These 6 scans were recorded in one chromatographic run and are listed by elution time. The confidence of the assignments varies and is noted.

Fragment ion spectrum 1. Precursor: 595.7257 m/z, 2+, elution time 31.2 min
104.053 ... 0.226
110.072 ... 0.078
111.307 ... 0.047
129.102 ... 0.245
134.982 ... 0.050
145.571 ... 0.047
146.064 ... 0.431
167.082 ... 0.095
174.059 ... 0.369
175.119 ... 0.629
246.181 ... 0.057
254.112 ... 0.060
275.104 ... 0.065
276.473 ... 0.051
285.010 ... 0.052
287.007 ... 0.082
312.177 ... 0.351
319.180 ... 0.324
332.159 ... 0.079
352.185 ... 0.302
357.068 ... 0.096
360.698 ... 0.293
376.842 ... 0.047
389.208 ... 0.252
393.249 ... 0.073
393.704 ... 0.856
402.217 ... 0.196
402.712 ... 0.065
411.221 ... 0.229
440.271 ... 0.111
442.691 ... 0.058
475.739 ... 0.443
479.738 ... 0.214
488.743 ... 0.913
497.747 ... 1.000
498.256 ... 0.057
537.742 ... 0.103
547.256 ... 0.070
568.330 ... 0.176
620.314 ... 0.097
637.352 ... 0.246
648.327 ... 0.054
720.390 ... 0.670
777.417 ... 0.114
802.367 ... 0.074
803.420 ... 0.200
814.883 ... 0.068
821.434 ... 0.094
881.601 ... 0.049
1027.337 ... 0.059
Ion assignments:
- imm. M, 104.053
- imm. H, 110.072
- a1, 146.064
- b1, 174.059
- y1, 175.119
- b2, 275.104
- y2, 312.177
- y5-H3PO4++, 319.180
- y3, 440.271
- y4, 568.330
- y5-H3PO4, 637.352
Best match: (+42.01)-MTT(+79.97)S(+79.97)QKHR
Reliability: 0.95
Next best: (+42.01)-MT(+79.97)TS(+79.97)QKHR (0.05)
The doubt is over which residue is modified.
PTMs: acetylation on the N-terminus, phosphorylation on T3 and phosphorylation on S4; Share of listed intensity explained: 28%

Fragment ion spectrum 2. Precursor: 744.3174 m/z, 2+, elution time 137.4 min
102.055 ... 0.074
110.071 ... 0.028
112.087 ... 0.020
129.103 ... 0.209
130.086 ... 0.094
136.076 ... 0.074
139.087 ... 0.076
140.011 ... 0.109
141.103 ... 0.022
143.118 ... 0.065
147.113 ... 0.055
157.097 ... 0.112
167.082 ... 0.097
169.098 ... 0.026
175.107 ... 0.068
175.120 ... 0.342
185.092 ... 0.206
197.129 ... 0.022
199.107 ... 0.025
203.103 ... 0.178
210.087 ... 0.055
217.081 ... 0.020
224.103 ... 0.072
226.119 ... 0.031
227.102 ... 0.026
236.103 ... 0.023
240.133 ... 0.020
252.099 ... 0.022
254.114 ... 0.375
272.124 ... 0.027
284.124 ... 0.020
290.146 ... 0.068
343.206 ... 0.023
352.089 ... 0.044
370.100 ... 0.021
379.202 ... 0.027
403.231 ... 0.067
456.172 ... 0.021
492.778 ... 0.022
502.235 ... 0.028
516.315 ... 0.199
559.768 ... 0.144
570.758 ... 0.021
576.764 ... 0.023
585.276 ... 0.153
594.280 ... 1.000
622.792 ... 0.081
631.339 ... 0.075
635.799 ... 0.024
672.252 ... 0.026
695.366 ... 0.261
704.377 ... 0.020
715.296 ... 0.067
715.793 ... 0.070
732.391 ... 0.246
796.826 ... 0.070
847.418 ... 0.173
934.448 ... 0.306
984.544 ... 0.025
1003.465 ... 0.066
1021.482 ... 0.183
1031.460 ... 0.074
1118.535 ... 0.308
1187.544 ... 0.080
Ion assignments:
- imm. R-NH3, 112.087
- a2, 175.107
- y1, 175.120
- b2-H2O, 185.092
- b2, 203.103
- int(DT), 217.081
- b3-H3PO4, 272.124
- y2, 290.146
- b3-H2O, 352.089
- b3, 370.100
- y3, 403.231
- y9-H2O++, 502.235
- y4, 516.315
- y10++, 559.768
- y11-H3PO4++, 594.280
- y5, 631.339
- y6, 732.391
- y7, 847.418
- y8, 934.448
- y9-H2O, 1003.465
- y9, 1021.482
- y10, 1118.535
- y11-H3PO4, 1187.544
Best match: TTS(+79.97)PSSDTDLLDR
Reliability: 0.99
Next best: none
PTMs: phosphorylation on S3; Share of listed intensity explained: 59%

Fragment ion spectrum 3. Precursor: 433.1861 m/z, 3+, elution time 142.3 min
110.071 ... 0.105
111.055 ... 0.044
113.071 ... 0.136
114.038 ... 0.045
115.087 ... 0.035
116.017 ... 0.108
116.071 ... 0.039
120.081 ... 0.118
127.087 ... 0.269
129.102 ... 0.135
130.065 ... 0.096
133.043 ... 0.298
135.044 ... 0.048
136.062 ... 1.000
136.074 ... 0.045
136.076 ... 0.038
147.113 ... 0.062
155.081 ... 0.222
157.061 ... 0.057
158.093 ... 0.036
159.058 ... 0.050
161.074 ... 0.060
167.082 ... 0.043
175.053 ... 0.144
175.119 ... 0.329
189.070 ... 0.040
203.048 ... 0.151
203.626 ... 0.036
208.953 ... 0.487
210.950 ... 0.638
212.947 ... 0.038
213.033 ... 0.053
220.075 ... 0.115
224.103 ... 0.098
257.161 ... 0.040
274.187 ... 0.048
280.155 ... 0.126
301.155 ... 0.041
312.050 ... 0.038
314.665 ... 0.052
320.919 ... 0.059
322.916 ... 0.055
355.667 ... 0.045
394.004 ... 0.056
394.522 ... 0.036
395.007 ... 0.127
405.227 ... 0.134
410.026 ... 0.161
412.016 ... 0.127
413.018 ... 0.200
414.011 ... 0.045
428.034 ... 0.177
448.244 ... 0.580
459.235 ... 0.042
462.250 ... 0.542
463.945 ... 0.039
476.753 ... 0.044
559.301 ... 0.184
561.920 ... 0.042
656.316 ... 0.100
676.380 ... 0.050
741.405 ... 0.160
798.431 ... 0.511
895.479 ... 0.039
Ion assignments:
- a1, 133.043
- y1-NH3, 158.093
- y1, 175.119
- a2, 220.075
- y2-NH3, 257.161
- y2, 274.187
- y5++, 280.155
- y6-H3PO4++, 314.665
- y3, 405.227
- y9-H3PO4++, 448.244
- y4, 462.250
- y10-H3PO4++, 476.753
- y5, 559.301
- y7-H3PO4, 741.405
- y8-H3PO4, 798.431
- y9-H3PO4, 895.479
Best match: C(+57.02)SGPGLS(+79.97)PGMVR
Reliability: 0.99
Next best: none
PTMs: carbamidomethylation on C1 and phosphorylation on S7; Share of listed intensity explained: 36%

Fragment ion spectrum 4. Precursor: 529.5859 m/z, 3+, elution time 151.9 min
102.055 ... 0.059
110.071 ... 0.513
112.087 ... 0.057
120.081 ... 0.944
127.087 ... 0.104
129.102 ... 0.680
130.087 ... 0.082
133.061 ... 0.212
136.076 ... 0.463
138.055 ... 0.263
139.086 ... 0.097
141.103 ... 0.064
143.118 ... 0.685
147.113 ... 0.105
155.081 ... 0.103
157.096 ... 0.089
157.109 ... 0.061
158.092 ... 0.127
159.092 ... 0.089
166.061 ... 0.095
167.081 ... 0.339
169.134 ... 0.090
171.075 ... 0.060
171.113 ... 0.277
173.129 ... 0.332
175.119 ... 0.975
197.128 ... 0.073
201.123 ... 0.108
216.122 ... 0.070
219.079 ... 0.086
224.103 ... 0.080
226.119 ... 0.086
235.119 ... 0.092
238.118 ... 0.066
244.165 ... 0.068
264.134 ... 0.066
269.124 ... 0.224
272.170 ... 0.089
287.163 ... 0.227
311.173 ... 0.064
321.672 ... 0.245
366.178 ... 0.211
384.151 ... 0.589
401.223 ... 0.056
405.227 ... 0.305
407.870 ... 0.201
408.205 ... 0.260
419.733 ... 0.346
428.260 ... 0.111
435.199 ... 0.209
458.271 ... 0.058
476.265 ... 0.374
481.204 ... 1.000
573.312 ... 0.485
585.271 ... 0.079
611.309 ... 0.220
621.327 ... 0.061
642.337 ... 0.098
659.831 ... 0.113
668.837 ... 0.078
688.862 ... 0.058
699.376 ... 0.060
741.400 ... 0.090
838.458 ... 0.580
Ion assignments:
- imm. R-NH3, 112.087
- a2, 143.118
- y1-H2O, 157.109
- y1-NH3, 158.092
- b2, 171.113
- y1, 175.119
- int(PGN), 269.124
- y5++, 287.163
- y6-H3PO4++, 321.672
- int(PPGN), 366.178
- int(PGND), 384.151
- y3, 405.227
- y8-H3PO4++, 419.733
- y4, 476.265
- int(PPGND), 481.204
- y5, 573.312
- y12-H3PO4++, 611.309
- y6-H3PO4, 642.337
- y13-H3PO4++, 659.831
- y7-H3PO4, 741.400
- y8-H3PO4, 838.458
Best match: AVPPGNDPVS(+79.97)PAMVR
Reliability: 0.99
Next best: none
PTMs: phosphorylation on S10; Share of listed intensity explained: 51%

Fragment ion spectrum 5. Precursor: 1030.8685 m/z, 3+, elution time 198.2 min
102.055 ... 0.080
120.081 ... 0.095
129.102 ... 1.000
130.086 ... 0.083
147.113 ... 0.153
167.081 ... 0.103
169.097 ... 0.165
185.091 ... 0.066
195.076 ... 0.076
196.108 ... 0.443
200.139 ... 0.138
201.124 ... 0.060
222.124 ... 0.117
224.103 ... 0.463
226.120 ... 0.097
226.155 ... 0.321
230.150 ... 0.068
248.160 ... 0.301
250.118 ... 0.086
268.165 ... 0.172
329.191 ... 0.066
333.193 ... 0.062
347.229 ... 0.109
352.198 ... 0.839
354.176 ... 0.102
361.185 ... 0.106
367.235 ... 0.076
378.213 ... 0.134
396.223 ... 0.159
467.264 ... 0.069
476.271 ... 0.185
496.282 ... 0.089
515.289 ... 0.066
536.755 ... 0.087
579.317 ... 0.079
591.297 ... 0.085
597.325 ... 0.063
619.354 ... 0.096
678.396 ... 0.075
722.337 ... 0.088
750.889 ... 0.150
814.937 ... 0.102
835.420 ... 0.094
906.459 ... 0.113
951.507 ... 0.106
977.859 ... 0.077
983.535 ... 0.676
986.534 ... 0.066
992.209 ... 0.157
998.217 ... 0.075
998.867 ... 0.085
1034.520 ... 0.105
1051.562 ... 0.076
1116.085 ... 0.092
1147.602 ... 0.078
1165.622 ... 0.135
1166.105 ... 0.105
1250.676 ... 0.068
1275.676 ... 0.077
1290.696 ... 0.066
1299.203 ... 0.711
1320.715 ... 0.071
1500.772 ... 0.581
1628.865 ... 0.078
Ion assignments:
- imm. E, 102.055
- y1-H2O, 129.102
- y1-NH3, 130.086
- y1, 147.113
- y2-H2O, 230.150
- y2, 248.160
- int(PAV), 268.165
- y3, 347.229
- int(PQQ), 354.176
- int(PAVV), 367.235
- b4-H3PO4, 396.223
- int(PQQI), 467.264
- y4, 476.271
- b10-H2O++, 536.755
- y5, 591.297
- int(PAVVET), 597.325
- y6, 722.337
- y13++, 750.889
- y14++, 814.937
- y7, 835.420
- y8, 906.459
- y17++, 951.507
- p-H3PO4+++, 998.217
- y9, 1034.520
- y19++, 1051.562
- y20++, 1116.085
- y10, 1147.602
- y21++, 1165.622
- y23++, 1250.676
- y24-NH3++, 1290.696
- y24++, 1299.203
- y13, 1500.772
- y14, 1628.865
Best match: TS(+79.97)PKPAVVETVTTAKPQQIQALMDEVTK
Reliability: 0.65
Next best: T(+79.97)SPKPAVVETVTTAKPQQIQALMDEVTK (0.35)
The doubt is over which residue is modified.

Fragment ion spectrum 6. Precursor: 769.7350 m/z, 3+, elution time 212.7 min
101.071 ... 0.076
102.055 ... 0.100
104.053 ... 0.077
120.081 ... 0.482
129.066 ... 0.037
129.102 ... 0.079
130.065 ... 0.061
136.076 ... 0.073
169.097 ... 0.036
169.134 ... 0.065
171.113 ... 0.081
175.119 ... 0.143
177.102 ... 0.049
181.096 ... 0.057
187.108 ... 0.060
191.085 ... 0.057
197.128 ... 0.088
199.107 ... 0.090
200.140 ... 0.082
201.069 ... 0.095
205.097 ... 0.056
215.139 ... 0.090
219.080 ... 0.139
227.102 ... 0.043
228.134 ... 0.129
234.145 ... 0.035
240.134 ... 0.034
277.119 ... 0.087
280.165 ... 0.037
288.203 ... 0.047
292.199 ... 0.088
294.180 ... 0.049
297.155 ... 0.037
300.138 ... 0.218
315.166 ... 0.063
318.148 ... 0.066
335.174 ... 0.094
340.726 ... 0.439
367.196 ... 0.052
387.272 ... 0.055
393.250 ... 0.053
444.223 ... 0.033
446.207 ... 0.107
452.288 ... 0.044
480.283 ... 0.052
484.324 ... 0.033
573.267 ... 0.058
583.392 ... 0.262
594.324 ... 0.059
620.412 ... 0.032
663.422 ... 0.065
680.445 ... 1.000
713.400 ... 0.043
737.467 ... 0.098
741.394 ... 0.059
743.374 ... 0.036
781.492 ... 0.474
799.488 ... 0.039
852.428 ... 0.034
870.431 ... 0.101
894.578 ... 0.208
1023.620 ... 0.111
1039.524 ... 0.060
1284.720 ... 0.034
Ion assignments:
- imm. Q, 101.071
- imm. E, 102.055
- imm. M, 104.053
- imm. F, 120.081
- int(SV-H2O), 169.097
- int(PV-CO), 169.134
- int(LG), 171.113
- y1, 175.119
- int(GF-CO), 177.102
- int(PT-H2O), 181.096
- int(SV), 187.108
- a2, 191.085
- int(PV), 197.128
- int(PT), 199.107
- int(VQ-CO), 200.140
- b2-H2O, 201.069
- int(GF), 205.097
- int(IT), 215.139
- b2, 219.080
- int(VQ), 228.134
- int(FE), 277.119
- y2, 288.203
- y5++, 292.199
- int(PPV), 294.180
- int(SVQ-H2O), 297.155
- b3-H2O, 300.138
- int(SVQ), 315.166
- b3, 318.148
- y6++, 340.726
- y3, 387.272
- int(PPVV), 393.250
- b4, 446.207
- y5, 583.392
- y6-NH3, 663.422
- y6, 680.445
- b7, 743.374
- y7, 781.492
- y8, 894.578
- y9, 1023.620
- b11-H3PO4, 1039.524
- y12, 1284.720
Best match: MSVQPTVS(+79.97)LGGFEITPPVVLR
Reliability: 0.95
Next best: none
PTMs: phosphorylation on S8; Share of listed intensity explained: 82%

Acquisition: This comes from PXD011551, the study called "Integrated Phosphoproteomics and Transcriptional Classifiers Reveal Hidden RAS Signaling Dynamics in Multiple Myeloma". The biological source of the sample is Homo sapiens. Recorded for this sample: health: multiple myeloma; strain: AMO-1; extract: phosphopeptide enrichment (Fe3+-IMAC). The proteins were cleaved with trypsin. MS2 spectra: HCD, acquired on Q Exactive Plus.